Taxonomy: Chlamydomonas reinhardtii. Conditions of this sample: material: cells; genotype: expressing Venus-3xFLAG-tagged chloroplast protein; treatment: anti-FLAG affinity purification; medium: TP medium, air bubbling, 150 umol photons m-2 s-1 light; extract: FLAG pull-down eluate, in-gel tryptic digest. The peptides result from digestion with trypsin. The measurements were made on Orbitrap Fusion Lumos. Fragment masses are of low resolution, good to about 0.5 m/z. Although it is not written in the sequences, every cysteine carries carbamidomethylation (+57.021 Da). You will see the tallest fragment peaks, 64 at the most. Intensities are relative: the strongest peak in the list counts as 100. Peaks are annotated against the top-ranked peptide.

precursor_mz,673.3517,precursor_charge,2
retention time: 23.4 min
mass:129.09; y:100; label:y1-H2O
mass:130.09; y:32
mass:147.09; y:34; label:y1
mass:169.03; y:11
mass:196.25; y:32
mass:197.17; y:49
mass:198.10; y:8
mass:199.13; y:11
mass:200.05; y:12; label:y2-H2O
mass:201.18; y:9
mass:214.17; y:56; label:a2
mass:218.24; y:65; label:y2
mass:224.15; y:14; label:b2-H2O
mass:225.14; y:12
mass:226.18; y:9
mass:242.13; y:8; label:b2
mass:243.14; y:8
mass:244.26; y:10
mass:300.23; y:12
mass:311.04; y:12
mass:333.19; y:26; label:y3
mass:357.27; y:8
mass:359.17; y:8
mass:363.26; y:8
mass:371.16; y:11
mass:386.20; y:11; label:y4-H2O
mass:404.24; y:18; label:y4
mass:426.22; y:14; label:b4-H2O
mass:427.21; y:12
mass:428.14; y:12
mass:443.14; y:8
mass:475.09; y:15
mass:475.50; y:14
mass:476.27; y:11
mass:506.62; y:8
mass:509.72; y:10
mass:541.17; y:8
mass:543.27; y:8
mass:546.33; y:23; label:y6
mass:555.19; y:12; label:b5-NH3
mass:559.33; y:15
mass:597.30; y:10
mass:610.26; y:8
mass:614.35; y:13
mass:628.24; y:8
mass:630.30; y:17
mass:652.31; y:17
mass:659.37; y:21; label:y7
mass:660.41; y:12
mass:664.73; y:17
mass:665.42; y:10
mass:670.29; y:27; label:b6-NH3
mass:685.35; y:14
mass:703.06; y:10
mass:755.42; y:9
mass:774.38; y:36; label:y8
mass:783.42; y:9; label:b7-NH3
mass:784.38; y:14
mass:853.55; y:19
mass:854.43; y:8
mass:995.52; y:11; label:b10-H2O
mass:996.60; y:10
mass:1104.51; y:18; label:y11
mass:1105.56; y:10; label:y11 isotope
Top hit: QLSDKDLAAADAK
Probability: 99%
Explained intensity: 48%
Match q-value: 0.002
Protein match: DEK-C domain-containing protein (CHLRE_12g513150v5, A8JH97)
Protein's organism: Chlamydomonas reinhardtii
Precursor neutral mass: 1344.689 Da